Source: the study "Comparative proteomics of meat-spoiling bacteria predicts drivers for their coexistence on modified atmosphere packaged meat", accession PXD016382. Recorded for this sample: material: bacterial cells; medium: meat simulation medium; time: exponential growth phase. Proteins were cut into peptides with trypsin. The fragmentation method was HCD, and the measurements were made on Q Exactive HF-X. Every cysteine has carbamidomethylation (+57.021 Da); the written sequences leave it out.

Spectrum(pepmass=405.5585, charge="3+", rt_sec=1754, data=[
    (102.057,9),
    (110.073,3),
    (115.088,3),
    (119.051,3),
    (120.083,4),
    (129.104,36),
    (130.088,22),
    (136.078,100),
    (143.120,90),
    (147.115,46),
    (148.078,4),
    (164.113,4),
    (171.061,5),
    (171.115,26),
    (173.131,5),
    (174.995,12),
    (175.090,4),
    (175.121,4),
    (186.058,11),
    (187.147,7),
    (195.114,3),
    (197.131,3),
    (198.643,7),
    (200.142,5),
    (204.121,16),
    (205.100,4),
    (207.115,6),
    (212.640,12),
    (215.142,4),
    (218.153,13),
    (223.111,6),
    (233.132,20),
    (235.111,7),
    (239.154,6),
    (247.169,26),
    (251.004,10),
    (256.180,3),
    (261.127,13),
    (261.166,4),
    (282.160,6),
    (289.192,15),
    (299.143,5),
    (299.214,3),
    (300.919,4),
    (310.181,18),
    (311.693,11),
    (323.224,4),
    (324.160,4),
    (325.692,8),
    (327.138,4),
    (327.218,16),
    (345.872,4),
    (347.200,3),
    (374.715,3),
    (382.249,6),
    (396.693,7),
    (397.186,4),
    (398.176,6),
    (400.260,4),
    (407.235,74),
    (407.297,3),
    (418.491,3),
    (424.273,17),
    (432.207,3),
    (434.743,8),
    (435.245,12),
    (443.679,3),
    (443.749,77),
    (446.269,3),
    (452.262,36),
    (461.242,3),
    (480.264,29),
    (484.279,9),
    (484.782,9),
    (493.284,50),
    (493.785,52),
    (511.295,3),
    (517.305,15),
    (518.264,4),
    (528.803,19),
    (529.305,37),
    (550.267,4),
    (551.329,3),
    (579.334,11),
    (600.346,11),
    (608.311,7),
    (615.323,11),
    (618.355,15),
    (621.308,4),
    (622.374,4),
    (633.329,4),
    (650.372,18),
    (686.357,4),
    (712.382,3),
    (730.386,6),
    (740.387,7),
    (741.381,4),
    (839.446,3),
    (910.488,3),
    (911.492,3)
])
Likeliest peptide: KAVTEAYYAAK
Confidence: 0.99
Error: +15.9 ppm
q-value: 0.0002
Protein: peptidylprolyl isomerase (BTBSAS_90081, A0A1D2KYS8)
Protein positions: 254-264
Organism: Brochothrix thermosphacta
Precursor neutral mass: 1213.654 Da
Residues the ladder does not order: K1-A2
Identified fragments: y1 +K 147.115; y2 +A 218.153; y3 +A 289.192; y4 +Y 452.262; y5 +Y 615.323; y6 +A 686.357; b2 +KA 200.142; b3 +V 299.214; b4 +T 400.260; b5 +E 529.305; b6 +A 600.346; y1-H2O 129.104; y1-NH3 130.088; b4-H2O 382.249; b5-H2O 511.295; internal-AYY 398.176; imm(E) 102.057; imm(Y) 136.078